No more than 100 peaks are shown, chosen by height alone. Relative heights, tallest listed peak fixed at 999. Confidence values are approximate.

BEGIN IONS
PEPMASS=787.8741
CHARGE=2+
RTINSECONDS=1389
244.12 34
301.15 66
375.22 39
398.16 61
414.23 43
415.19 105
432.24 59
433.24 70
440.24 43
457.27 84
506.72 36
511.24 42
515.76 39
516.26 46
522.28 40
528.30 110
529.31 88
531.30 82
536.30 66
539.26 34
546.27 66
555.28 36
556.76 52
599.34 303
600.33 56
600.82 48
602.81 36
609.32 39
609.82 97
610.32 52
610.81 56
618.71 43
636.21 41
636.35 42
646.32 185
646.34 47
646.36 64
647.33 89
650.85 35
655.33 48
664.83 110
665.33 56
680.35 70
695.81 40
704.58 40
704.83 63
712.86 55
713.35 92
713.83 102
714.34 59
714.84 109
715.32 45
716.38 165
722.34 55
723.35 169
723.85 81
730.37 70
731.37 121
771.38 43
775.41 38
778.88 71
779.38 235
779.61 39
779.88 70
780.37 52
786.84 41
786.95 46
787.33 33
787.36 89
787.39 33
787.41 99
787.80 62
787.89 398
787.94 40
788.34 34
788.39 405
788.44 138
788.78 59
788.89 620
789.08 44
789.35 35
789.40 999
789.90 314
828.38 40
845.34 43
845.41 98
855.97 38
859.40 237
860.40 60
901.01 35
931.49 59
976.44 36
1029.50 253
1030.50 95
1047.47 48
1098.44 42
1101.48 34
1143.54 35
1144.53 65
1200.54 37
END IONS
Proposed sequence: KEAQAAMEGLNGQDL
Probability correct: 0.99
Mods: none
Calculated monoisotopic mass: 1573.7406 Da
Precursor error: -4.4 ppm
Taxon: Homo sapiens
Measured neutral mass: 1573.734 Da
Peak labels: 375.22 y3 | 432.24 y4 | 546.27 y5 | 716.38 y7 | 845.41 y8 | 976.44 y9 | 1047.47 y10 | 457.27 b4 | 528.30 b5 | 599.34 b6 | 730.37 b7 | 859.40 b8 | 1029.50 b10 | 1143.54 b11 | 1200.54 b12 | 664.83 b13++ | 414.23 y4-H2O | 828.38 y8-NH3 | 1101.48 y11-NH3 | 440.24 b4-NH3 | 511.24 b5-NH3 | 713.35 b7-NH3 | 301.15 a3 | 778.88 p-H2O++ | 600.33 b6 13C | 860.40 b8 13C

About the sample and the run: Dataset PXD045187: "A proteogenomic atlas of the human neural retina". Biological source: Homo sapiens. Conditions of this sample: material: neural retina; clinical group: healthy (no visual impairment). enzyme=chymotrypsin. The spectra were recorded on timsTOF Pro 2. The fragment scans are low resolution (about ±0.5 m/z).